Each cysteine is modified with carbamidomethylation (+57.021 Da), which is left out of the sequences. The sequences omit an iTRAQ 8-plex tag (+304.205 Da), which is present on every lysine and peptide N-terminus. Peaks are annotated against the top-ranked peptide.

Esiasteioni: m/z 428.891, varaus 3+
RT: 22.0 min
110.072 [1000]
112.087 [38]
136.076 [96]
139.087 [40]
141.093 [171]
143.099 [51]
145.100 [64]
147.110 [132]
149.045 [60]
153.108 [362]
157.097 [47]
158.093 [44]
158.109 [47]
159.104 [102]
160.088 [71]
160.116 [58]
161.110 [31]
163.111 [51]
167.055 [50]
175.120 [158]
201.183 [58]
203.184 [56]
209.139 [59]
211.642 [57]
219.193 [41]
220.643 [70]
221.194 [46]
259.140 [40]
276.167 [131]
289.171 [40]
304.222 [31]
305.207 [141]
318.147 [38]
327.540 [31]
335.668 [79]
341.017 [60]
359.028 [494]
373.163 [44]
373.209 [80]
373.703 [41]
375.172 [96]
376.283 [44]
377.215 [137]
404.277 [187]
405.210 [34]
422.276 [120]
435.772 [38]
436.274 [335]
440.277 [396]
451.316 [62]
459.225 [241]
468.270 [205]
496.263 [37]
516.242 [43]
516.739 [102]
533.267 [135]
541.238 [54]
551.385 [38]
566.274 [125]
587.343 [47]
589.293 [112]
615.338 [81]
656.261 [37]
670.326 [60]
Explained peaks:
  175.120 y_1 +R
  276.167 y_2 +T
  405.210 y_3 +E
  533.267 y_4 +Q
  670.326 y_5 +H
  335.668 y_5^2
  468.270 b_1 +Y
  615.338 b_2 +F
  158.093 y_1-NH3
  259.140 y_2-NH3
  516.242 y_4-NH3
  440.277 a_1
  587.343 a_2
  110.072 imm. H
  112.087 imm. R-NH3
  136.076 imm. Y
What it could be:
#1 YFHQETR	99%
Matched intensity: 37% | Bonds covered: 6 of 6 | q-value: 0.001 | From protein: Lectin A isoform 1 (C7M84_010519, A0A3R7M3U8) | Species: Penaeus vannamei | Peptide ends: one end was not made by the enzyme

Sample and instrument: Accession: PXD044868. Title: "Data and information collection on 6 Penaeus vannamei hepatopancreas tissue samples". The sample comes from Penaeus vannamei. The sample: material: hepatopancreas; treatment: white spot syndrome virus infection; time: 12 h post infection. Enzyme used for proteolysis: trypsin. Instrument for these spectra: Q Exactive HF.